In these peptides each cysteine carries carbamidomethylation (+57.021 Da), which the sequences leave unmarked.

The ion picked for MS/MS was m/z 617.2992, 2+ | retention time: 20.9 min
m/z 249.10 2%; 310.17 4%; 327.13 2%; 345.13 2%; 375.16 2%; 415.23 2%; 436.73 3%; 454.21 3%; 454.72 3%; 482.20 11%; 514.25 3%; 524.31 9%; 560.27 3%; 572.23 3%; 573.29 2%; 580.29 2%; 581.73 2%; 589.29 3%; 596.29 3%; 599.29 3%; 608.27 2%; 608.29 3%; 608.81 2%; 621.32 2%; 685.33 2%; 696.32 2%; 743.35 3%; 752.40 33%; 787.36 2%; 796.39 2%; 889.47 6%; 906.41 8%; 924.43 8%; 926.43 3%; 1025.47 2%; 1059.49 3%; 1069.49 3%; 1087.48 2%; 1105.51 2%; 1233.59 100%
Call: GGTEHPMTLYK
Confidence in the match: 0.99
Runners-up: none found
Mods: none | Chemical formula: C54H84N14O17S | Theoretical neutral mass: 1232.5860 Da | Bond coverage: 6 of 10 | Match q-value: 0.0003 | Observed mass: 1232.584 Da | Order not shown by the fragments: T3-E4, P6-M7, T8-L9
Fragment ions: 310.17 is y2 | 327.13 is b4-H2O | 345.13 is b4 | 436.73 is y7-NH3 2+ | 454.21 is a5 | 482.20 is b5 | 524.31 is y4 | 560.27 is y9 2+ | 608.29 is parent-H2O 2+ | 752.40 is y6 | 889.47 is y7 | 906.41 is b9-H2O | 924.43 is b9 | 1059.49 is a10 | 1069.49 is b10-H2O | 1087.48 is b10 | 1233.59 is parent

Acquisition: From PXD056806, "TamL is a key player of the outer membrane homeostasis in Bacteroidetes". Derived from Flavobacterium johnsoniae. Recorded for this sample: medium: CYE medium. Enzyme used for proteolysis: trypsin. The experiment used timsTOF Pro as its mass spectrometer.